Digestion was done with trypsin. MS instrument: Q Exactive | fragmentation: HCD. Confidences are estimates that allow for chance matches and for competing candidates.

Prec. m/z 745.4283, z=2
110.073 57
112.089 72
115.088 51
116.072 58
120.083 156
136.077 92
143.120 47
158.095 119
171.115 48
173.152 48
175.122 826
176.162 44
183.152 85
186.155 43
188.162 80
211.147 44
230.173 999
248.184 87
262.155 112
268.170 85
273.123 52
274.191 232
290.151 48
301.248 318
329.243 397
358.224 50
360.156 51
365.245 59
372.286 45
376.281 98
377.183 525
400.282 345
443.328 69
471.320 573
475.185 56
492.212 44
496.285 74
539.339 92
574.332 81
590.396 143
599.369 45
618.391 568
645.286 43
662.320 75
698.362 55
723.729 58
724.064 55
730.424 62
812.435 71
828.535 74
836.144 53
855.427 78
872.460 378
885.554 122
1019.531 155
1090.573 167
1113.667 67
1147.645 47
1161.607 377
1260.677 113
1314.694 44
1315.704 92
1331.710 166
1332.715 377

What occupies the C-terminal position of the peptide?
R, arginine.

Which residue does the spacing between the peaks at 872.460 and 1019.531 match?
A difference of 147.071 is observed; it matches phenylalanine (F), residue mass 147.068.

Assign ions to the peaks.
R-NH3 immonium (112.089), F immonium (120.083), int. IG-CO (143.120), y1-NH3 (158.095), int. IG (171.115), y1 (175.122), int. PI-CO (183.152), int. PI (211.147), cleaved tag (230.173), int. PIG (268.170), y2-NH3 (273.123), y2 (290.151), a1 (301.248), b1 (329.243), y3-NH3 (360.156), a2 (372.286), y3 (377.183), b2 (400.282), a3 (443.328), b3 (471.320), y4-NH3 (475.185), y4 (492.212), int. PIGID (496.285), a4 (590.396), b4 (618.391), y6 (662.320), b6 (828.535), y8-NH3 (855.427), y8 (872.460), b7 (885.554), y9 (1019.531), y10 (1090.573), b9 (1113.667), y11 (1161.607)

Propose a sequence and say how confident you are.
[TMT6plex]-VAAFPIGIDSDR, high, 99%

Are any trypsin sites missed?
The peptide contains none.

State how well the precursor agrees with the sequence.
The error is +18.9 ppm relative to the theoretical m/z of 745.4142.

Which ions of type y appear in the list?
y1, y2, y3, y4, y6, y8, y9, y10 and y11.